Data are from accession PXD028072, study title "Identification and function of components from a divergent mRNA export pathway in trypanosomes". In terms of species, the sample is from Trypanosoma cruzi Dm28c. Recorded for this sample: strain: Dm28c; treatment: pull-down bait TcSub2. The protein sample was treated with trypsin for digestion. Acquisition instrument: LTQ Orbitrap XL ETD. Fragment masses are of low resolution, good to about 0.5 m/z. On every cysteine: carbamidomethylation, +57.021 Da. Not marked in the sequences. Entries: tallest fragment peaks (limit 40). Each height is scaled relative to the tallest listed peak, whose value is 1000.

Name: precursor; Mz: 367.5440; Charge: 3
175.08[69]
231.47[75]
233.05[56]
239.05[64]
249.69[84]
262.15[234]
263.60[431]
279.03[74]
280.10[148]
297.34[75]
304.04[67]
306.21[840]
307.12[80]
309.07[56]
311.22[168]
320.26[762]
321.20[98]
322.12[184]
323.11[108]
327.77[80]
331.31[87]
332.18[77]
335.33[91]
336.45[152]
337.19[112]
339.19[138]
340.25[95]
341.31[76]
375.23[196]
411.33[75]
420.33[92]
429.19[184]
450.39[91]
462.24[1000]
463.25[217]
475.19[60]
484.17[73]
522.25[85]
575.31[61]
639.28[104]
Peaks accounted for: 175.08 y1, 262.15 y2, 375.23 y3, 462.24 y4, 575.31 y5, 337.19 y6²⁺, 450.39 y8²⁺, 429.19 b4, 263.60 b5²⁺, 639.28 b6, 320.26 b6²⁺, 420.33 b8²⁺, 327.77 y6-H2O²⁺, 311.22 b6-H2O²⁺, 463.25 y4 13C
Suggested sequence: SNRAPISLSR (confidence 99%)
Mods: none | Elemental formula: C45H81N17O15 | Calculated mass: 1099.6098 Da | Intensity explained: 56% | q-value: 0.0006 | Precursor neutral mass: 1099.610 Da | Residues the ladder does not order: S1-N2, R3-A4